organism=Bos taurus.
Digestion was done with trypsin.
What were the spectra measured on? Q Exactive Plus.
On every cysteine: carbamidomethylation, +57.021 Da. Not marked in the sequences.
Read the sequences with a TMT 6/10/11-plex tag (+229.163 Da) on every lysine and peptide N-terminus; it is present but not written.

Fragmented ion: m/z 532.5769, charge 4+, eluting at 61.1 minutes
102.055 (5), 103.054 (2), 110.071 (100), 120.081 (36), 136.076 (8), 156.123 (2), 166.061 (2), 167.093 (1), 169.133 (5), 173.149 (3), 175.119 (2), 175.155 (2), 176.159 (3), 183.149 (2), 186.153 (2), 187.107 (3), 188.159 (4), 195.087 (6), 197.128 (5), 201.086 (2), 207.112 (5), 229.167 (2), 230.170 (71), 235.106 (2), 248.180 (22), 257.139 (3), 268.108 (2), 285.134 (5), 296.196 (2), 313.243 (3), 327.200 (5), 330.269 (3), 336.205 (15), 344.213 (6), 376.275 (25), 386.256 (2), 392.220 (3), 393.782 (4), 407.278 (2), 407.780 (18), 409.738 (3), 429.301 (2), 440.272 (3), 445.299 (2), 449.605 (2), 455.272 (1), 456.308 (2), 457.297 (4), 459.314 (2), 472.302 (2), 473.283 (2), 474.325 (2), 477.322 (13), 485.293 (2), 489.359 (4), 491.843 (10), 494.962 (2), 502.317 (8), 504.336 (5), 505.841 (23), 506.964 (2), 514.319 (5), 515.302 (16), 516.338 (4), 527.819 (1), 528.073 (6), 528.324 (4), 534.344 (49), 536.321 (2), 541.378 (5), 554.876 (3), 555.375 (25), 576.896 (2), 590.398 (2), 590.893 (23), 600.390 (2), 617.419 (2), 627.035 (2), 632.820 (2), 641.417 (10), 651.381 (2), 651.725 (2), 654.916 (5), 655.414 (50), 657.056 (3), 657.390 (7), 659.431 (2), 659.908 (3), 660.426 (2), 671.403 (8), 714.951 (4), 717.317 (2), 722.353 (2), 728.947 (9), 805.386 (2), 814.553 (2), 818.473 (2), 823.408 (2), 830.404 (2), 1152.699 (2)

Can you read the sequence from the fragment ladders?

With m/z 532.5769 and charge 4+, the precursor has a neutral mass of 2126.278 Da.

y ions read from the C-terminal end; the starting point is water plus a proton (19.018):
y1 376.275: +357.257 = K(+229.16)
y2 477.322: +101.047 = T
y3 534.344: +57.022 = G
y4 671.403: +137.059 = H
y5 818.473: +147.070 = F
MH+ - last y ion: 1308.81 = a gap, left open

b series, N-terminal residue first, counted from a proton (1.007):
b1 344.213: +343.206 = N with the terminal +229.16
b2 457.297: +113.084 = L/I
b3 814.553: +357.256 = K(+229.16)

Between the cleavages of b 814.553 and y 818.473, by the precursor mass: 495.27 = a gap, left open

These singly charged ions give only part of the sequence: NLK<gap 495.27>FHGTK. Each L may be isoleucine.

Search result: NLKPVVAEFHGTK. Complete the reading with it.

Gap 495.27 -> PVVAE (495.269)
The peptide's calculated mass is 2126.282 Da.

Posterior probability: 99%
Peaks accounted for: 376.275 (y1), 477.322 (y2), 534.344 (y3), 671.403 (y4), 336.205 (y4 2+), 818.473 (y5), 409.738 (y5 2+), 344.213 (b1), 457.297 (b2), 814.553 (b3), 407.780 (b3 2+), 456.308 (b4 2+), 505.841 (b5 2+), 555.375 (b6 2+), 590.893 (b7 2+), 655.414 (b8 2+), 728.947 (b9 2+), 459.314 (y2-H2O), 516.338 (y3-H2O), 327.200 (y4-H2O 2+), 440.272 (b2-NH3), 429.301 (a2), 528.073 (precursor-H2O 4+), 528.324 (precursor-NH3 4+), 167.093 (internal HG-CO), 169.133 (internal PV-CO), 195.087 (internal HG), 197.128 (internal PV), 201.086 (internal AE), 257.139 (internal FH-CO), 285.134 (internal FH), 296.196 (internal PVV), 102.055 (imm. E), 110.071 (imm. H), 120.081 (imm. F), 230.170 (whole tag)